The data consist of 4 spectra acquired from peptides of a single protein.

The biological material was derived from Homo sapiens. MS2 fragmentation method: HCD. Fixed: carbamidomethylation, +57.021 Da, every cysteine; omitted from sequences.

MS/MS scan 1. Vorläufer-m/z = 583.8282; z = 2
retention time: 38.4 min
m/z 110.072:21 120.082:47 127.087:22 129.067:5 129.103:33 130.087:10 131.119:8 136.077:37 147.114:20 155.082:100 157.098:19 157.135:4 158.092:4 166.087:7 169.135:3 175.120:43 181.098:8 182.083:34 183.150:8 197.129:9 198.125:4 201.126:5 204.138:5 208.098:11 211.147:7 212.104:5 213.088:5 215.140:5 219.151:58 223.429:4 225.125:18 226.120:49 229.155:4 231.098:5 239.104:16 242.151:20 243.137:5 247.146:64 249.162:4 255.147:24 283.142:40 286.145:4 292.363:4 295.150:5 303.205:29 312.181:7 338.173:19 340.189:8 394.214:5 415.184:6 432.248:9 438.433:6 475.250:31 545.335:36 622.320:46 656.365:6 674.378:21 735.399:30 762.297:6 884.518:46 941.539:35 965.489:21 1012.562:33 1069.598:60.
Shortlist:
- PGAGPLELEGVK 0.99
Marked peaks:
147.114,y1
303.205,y3
432.248,y4
545.335,y5
674.378,y6
884.518,y8
941.539,y9
1012.562,y10
1069.598,y11
155.082,b2
226.120,b3
283.142,b4
622.320,b7
735.399,b8
129.103,y1-H2O
130.087,y1-NH3
229.155,y2-NH3
656.365,y6-H2O
127.087,a2
198.125,a3
255.147,a4
129.067,internal GA
157.098,internal GV
183.150,internal PL-CO
211.147,internal PL
215.140,internal LE-CO
225.125,internal LE-H2O
243.137,internal LE
340.189,internal PLE

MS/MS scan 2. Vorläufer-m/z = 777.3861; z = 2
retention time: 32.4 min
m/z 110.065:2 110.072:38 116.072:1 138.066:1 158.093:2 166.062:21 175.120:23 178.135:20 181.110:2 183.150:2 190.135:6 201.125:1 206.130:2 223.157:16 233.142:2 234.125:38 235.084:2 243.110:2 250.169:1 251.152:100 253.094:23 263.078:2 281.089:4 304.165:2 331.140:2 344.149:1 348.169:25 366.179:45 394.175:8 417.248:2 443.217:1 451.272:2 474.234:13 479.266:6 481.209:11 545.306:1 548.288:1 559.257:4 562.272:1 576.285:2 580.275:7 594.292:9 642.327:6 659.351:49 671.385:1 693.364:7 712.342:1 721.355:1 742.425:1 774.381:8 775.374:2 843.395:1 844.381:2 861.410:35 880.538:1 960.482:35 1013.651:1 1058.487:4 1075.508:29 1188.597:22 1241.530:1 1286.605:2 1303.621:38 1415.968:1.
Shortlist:
- LHDLDVSDNQLER 0.99
Marked peaks:
175.120,y1
304.165,y2
417.248,y3
545.306,y4
659.351,y5
774.381,y6
861.410,y7
960.482,y8
1075.508,y9
1188.597,y10
1303.621,y11
251.152,b2
366.179,b3
479.266,b4
594.292,b5
693.364,b6
158.093,y1-NH3
642.327,y5-NH3
843.395,y7-H2O
844.381,y7-NH3
1058.487,y9-NH3
1286.605,y11-NH3
233.142,b2-H2O
348.169,b3-H2O
576.285,b5-H2O
223.157,a2
451.272,a4
243.110,internal NQ
253.094,internal HD
344.149,internal DLD
443.217,internal DLDV
481.209,internal HDLD
110.072,H immonium

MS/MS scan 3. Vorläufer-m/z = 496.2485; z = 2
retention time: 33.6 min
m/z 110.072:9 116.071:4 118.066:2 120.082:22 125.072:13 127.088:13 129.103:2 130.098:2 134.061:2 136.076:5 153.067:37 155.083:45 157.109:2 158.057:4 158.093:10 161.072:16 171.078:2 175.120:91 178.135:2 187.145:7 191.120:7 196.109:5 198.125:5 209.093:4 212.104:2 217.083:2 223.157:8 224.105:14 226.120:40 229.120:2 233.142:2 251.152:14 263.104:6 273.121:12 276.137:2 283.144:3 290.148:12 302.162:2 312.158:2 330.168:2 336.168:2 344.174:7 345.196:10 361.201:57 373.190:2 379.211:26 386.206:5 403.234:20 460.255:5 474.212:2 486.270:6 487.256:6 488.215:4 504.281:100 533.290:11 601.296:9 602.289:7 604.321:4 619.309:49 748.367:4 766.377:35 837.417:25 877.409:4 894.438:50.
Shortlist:
- PGAFDTLDR 0.99
Marked peaks:
175.120,y1
290.148,y2
403.234,y3
504.281,y4
619.309,y5
766.377,y6
837.417,y7
894.438,y8
155.083,b2
226.120,b3
373.190,b4
488.215,b5
157.109,y1-H2O
158.093,y1-NH3
273.121,y2-NH3
386.206,y3-NH3
486.270,y4-H2O
487.256,y4-NH3
601.296,y5-H2O
748.367,y6-H2O
877.409,y8-NH3
127.088,a2
198.125,a3
345.196,a4
217.083,internal DT
229.120,internal LD
263.104,internal FD
276.137,internal GAF
312.158,internal DTL-H2O
330.168,internal DTL
120.082,F immonium

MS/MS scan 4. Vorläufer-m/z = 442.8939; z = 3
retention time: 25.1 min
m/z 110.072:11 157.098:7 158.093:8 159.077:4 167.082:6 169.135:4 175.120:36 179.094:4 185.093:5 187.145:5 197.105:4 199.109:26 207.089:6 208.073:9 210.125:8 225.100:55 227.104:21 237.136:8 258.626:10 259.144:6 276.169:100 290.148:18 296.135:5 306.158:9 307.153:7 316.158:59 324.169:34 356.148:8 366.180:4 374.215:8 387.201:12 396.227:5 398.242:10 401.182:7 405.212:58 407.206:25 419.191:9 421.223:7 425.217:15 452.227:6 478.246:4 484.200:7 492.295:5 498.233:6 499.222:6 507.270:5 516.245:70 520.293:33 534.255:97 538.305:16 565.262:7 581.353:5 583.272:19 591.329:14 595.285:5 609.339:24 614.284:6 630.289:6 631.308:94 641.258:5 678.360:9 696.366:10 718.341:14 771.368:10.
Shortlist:
- SHVTLASPEETR 0.99
Marked peaks:
175.120,y1
276.169,y2
405.212,y3
534.255,y4
631.308,y5
316.158,y5^2+
718.341,y6
225.100,b2
324.169,b3
425.217,b4
538.305,b5
609.339,b6
696.366,b7
158.093,y1-NH3
259.144,y2-NH3
387.201,y3-H2O
516.245,y4-H2O
258.626,y4-H2O^2+
614.284,y5-NH3
307.153,y5-H2O^2+
771.368,y7-H2O
207.089,b2-H2O
306.158,b3-H2O
407.206,b4-H2O
520.293,b5-H2O
591.329,b6-H2O
678.360,b7-H2O
197.105,a2
157.098,internal SP-CO
159.077,internal AS
167.082,internal SP-H2O
185.093,internal SP
199.109,internal PE-CO
227.104,internal PE
237.136,internal HV
356.148,internal PEE
110.072,H immonium

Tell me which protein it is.
Vasorin (VASN, Q6EMK4).

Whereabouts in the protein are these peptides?
PGAFDTLDR (141-149), LHDLDVSDNQLER (218-230), SHVTLASPEETR (316-327), PGAGPLELEGVK (617-628).

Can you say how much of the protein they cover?
7% of the sequence (46 out of 673 residues).